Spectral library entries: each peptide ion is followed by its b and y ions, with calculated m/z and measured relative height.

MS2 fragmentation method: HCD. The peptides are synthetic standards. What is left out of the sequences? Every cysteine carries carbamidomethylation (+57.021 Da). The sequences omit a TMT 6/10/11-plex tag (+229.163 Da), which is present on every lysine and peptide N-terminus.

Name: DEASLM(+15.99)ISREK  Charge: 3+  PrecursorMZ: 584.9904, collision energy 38
331.213(207) y3^2
345.197(547) b1
374.729(151) y4^2
376.276(603) y1
431.271(264) y5^2
474.240(452) b2
505.318(622) y2
632.309(999) b4
640.366(19) y9^2
661.419(19) y3
704.887(38) y10^2
745.393(679) b5
748.451(75) y4
861.536(57) y5
892.428(94) b6
1377.688(113) b10

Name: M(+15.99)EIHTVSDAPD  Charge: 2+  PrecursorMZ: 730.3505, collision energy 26
231.098(559) y2
302.135(90) y3
429.223(140) b5^2
478.757(120) b6^2
504.194(30) y5
506.248(30) b2
522.273(90) b7^2
579.787(789) b8^2
603.262(10) y6
615.305(999) b9^2
619.332(40) b3
663.832(70) b10^2
704.310(10) y7
756.391(70) b4
841.369(10) y8
857.439(40) b5
956.507(70) b6
1043.539(10) b7
1158.566(70) b8
1229.603(180) b9

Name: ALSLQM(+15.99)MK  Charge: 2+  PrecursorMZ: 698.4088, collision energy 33
301.207(999) b1
376.276(589) y1
414.291(749) b2
501.323(719) b3
507.316(390) y2
614.407(380) b4
654.352(170) y3
742.466(490) b5
782.410(130) y4
889.501(80) b6
895.494(100) y5
982.526(170) y6
1020.542(40) b7
1095.610(70) y7

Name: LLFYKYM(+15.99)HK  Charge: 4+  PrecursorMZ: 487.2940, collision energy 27
257.171(200) y2^2
330.689(100) y3^2
343.254(20) b1
376.276(380) y1
394.235(20) y5^3
412.220(90) y4^2
448.590(30) y6^3
456.338(110) b2
513.335(579) y2
524.300(80) b8^3
562.368(999) b5^2
590.849(60) y5^2
603.407(160) b3
643.899(380) b6^2
660.370(50) y3
672.381(30) y6^2
717.417(190) b7^2
766.470(10) b4
823.433(10) y4

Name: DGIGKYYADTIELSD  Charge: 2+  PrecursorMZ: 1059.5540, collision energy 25
221.077(20) y2
334.161(10) y3
345.197(150) b1
463.203(30) y4
515.303(40) b3
576.288(10) y5
628.358(40) b7^2
663.877(70) b8^2
677.335(20) y6
721.390(549) b9^2
771.914(180) b10^2
828.456(390) b11^2
892.977(999) b12^2
929.582(30) b5
949.519(869) b13^2
993.035(500) b14^2
1092.645(30) b6
1255.709(30) b7
1326.746(10) b8
1441.773(40) b9
1773.911(40) y14

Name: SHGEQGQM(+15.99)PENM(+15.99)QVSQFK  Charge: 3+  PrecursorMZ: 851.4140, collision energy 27
317.202(30) b1
376.276(280) y1
384.696(20) b5^2
413.206(30) b6^2
454.261(100) b2
477.236(340) b7^2
483.285(20) y6^2
511.283(20) b3
523.344(320) y2
550.753(549) b8^2
556.802(40) y7^2
599.280(10) b9^2
613.824(50) y8^2
640.325(100) b4
651.403(170) y3
663.801(130) b10^2
720.822(190) b11^2
726.871(729) y10^2
738.435(999) y4
768.384(150) b5
794.340(220) b12^2
800.389(70) y11^2
825.405(110) b6
837.503(310) y5
858.369(290) b13^2
892.929(10) y13^2
907.904(290) b14^2
951.420(50) b15^2
953.464(200) b7
965.562(150) y6
1015.449(30) b16^2
1088.983(20) b17^2
1100.499(370) b8
1112.597(50) y7
1226.640(60) y8
1326.595(30) b10
1440.637(10) b11
1452.735(80) y10

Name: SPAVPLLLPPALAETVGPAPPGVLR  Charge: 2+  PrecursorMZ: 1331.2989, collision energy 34
175.119(10) y1
317.202(180) b1
485.292(260) b3
584.361(999) b4
638.398(50) y6
681.413(20) b5
794.497(130) b6
806.488(30) y8
821.470(140) y17^2
863.510(50) y9
907.581(310) b7
1020.665(490) b8
1039.622(20) y21^2
1063.626(40) y11
1173.201(20) y24^2
1192.668(10) y12
1263.706(20) y13
1447.827(20) y15
1544.880(40) y16
1641.932(430) y17
1755.016(60) y18
1868.100(10) y19

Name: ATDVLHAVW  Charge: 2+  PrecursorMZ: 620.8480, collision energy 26
205.097(30) y1
304.166(20) y2
433.750(470) b6^2
469.269(999) b7^2
512.262(30) y4
517.282(50) b3
518.803(659) b8^2
616.350(50) b4
729.434(240) b5
866.493(50) b6
937.530(30) b7

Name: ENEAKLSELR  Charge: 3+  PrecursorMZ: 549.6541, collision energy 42
175.119(809) y1
288.203(999) y2
359.213(210) b1
417.246(30) y3
473.256(170) b2
487.813(20) y6^2
504.278(100) y4
515.800(549) b5^2
523.332(110) y7^2
572.342(190) b6^2
587.853(40) y8^2
602.298(270) b3
615.858(240) b7^2
617.362(110) y5
644.875(130) y9^2
673.335(160) b4
680.380(350) b8^2
736.922(170) b9^2
974.620(20) y6
1045.657(20) y7
1288.742(20) y9

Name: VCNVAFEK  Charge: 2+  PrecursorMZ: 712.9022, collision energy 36
329.239(829) b1
376.276(799) y1
489.269(360) b2
505.318(470) y2
603.312(719) b3
652.387(659) y3
702.381(759) b4
723.424(999) y4
773.418(639) b5
822.492(290) y5
920.486(370) b6
936.535(250) y6
1049.529(400) b7
1096.566(719) y7

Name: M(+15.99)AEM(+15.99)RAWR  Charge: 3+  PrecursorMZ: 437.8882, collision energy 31
175.119(370) y1
216.621(37) y3^2
294.672(185) y4^2
361.198(185) y2
368.190(999) y5^2
377.206(148) b1
432.235(444) y3
440.715(37) b5^2
448.243(148) b2
468.229(259) y7^2
476.233(37) b6^2
569.273(74) b7^2
577.285(592) b3